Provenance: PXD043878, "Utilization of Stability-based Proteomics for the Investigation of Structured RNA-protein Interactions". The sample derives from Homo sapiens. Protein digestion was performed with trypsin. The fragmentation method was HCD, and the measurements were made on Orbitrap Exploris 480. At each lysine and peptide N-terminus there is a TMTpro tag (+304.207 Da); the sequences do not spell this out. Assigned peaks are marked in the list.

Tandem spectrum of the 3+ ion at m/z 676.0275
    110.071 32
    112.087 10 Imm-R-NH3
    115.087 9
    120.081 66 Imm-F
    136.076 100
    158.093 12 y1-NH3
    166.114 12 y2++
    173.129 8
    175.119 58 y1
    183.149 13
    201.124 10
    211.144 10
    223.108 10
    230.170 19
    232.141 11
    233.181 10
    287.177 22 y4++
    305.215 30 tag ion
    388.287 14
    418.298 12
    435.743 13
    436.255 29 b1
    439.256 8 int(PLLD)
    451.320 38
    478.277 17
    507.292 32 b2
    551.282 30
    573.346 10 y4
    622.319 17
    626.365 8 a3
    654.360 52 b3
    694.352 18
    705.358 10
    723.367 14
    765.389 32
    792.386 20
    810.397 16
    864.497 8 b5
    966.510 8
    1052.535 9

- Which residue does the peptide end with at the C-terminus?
  R (arginine).

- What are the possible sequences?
  MAFPLLDM[Oxidation]VDLERR
Probability correct: 99%
Next best: -